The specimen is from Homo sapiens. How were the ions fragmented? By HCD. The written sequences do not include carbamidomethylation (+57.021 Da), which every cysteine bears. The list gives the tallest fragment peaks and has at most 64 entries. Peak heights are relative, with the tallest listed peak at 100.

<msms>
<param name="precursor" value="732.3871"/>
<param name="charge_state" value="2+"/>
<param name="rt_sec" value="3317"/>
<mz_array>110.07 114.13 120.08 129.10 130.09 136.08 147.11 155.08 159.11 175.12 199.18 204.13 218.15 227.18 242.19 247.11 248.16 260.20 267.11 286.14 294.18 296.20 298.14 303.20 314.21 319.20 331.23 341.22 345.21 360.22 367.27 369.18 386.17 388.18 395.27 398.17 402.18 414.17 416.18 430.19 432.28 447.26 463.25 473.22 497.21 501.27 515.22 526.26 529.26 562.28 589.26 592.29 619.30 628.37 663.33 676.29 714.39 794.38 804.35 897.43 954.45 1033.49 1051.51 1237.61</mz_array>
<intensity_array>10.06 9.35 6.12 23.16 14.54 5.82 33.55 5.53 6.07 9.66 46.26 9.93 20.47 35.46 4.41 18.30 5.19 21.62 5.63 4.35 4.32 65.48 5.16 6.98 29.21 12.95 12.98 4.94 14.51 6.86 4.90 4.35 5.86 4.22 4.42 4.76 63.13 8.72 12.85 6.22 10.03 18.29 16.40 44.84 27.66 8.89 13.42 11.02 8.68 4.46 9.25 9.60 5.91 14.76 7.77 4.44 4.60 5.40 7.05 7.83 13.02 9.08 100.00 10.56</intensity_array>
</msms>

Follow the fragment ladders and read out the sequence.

The neutral mass calculated from the precursor m/z 732.3871 and charge 2+ is 1462.760 Da.

y series, C-terminal residue first, counted from water plus a proton (19.018):
y1 147.11: +128.09 = K
y2 248.16: +101.05 = T
y3 319.20: +71.04 = A
y5 463.25: +144.05 = tentatively G + S, order unknown
y6 592.29: +129.04 = E
y7 663.33: +71.04 = A
y9 897.43: +234.10 = tentatively A + Y, or F + S, or H + P, order unknown
y10 954.45: +57.02 = G
y11 1051.51: +97.06 = P
y13 1237.61: +186.10 = tentatively S + V, order unknown
Difference between MH+ and the last y ion: 226.16 = possibly L/I + L/I

b ladder, starting at 1.007 for a proton, read from the N-terminus:
b2 227.18: +226.17 = possibly L/I + L/I
b3 314.21: +87.03 = S

Joining the ladders at b 314.21 and y 1051.51: 99.05 = V

So far the sequence reads [gap 226.17]SVPG[gap 234.10]AE[gap 144.05]ATK, with masses in place of the unread parts.

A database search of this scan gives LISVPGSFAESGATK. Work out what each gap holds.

LI weighs 226.168, for the gap of 226.17.
SF weighs 234.100, for the gap of 234.10.
SG weighs 144.053, for the gap of 144.05.
The peptide's calculated mass is 1462.767 Da.

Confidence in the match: very likely, 90%
Peak annotations:
- 147.11: y1+
- 248.16: y2+
- 319.20: y3+
- 463.25: y5+
- 592.29: y6+
- 663.33: y7+
- 897.43: y9+
- 954.45: y10+
- 1051.51: y11+
- 526.26: y11++
- 1237.61: y13+
- 619.30: y13++
- 227.18: b2+
- 314.21: b3+
- 129.10: y1-H2O+
- 130.09: y1-NH3+
- 1033.49: y11-H2O+
- 296.20: b3-H2O+
- 395.27: b4-H2O+
- 199.18: a2+
- 155.08: internal-PG
- 589.26: internal-PGSFAE
- 120.08: Imm-F